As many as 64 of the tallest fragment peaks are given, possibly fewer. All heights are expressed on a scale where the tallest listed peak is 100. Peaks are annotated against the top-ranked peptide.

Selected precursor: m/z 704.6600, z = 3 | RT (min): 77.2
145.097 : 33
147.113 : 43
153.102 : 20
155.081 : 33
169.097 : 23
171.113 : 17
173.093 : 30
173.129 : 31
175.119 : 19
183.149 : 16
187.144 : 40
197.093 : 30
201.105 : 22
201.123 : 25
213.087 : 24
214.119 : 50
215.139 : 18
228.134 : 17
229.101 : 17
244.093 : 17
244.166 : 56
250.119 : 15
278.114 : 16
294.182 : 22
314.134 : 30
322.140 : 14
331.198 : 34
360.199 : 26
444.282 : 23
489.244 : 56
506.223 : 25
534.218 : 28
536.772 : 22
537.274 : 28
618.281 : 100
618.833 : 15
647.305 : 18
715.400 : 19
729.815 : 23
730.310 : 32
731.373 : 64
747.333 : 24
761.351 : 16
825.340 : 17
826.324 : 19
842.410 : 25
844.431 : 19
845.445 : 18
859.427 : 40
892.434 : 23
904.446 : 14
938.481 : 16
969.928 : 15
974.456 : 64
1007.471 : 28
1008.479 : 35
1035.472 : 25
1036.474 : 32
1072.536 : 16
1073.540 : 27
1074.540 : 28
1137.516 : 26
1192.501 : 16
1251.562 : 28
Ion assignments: 175.12: y1 +R | 360.20: y3 +NA | 489.24: y4 +E | 618.28: y5 +E | 731.37: y6 +L | 859.43: y7 +Q | 1251.56: y10 +NYD | 214.12: b2 +VN | 747.33: b7 | 974.46: b9 +IN | 1137.52: b10 +Y | 197.09: b2-NH3 | 730.31: b7-NH3 | 842.41: b8-H2O | 314.13: PDT internal | 322.14: TGY internal | 506.22: INYD internal | 534.22: PDTGY internal | 647.31: PDTGYI internal
ID: VNPDTGYINYDQLEENAR with an M+1 precursor
ID confidence: 90%
Other candidates: -
Mods: none; Elemental formula: C90H135N25O34; Calculated mass: 2109.9603 Da; Explained intensity: 40%; Bonds covered: 11 of 17; From protein: Serine hydroxymethyltransferase, cytosolic (SHMT1, P34896); Location: 174-191; Protein's organism: Homo sapiens; Neutral mass: 2110.958 Da (M+1 peak)

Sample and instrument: Taxon: Homo sapiens. The digest was prepared with trypsin. The data were collected using HCD fragmentation.